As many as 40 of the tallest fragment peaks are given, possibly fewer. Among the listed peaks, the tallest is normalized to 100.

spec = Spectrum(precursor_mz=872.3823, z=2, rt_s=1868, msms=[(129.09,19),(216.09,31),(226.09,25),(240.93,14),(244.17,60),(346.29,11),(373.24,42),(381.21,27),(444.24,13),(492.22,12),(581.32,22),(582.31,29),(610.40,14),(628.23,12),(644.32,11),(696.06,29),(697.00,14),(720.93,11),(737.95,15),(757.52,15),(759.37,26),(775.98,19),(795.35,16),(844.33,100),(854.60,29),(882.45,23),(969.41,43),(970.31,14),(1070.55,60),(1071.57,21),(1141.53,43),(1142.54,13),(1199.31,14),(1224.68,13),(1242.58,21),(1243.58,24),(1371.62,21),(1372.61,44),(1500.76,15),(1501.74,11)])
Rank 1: NEEETATSSVDAESFK (confidence 0.99)
Mods: none
Theoretical neutral mass: 1742.7483 Da
Intensity explained: 64%
Cleavages seen: 10 of 15
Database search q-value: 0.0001
Peak labels: 129.09 is y1-H2O | 216.09 is a2 | 226.09 is b2-H2O | 244.17 is b2 | 373.24 is b3 | 381.21 is y3 | 492.22 is y4-H2O | 581.32 is y5 | 795.35 is y7 | 844.33 is b8-H2O | 882.45 is y8 | 969.41 is y9 | 970.31 is y9 M+1 | 1070.55 is y10 | 1071.57 is y10 M+1 | 1141.53 is y11 | 1142.54 is y11 M+1 | 1242.58 is y12 | 1371.62 is y13 | 1500.76 is y14 | 1501.74 is y14 M+1

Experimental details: The sample was sourced from Xenopus laevis. Proteins were subjected to digestion with trypsin. MS2 spectra: HCD, acquired on Orbitrap Fusion. The fragment scans are low resolution (about ±0.5 m/z).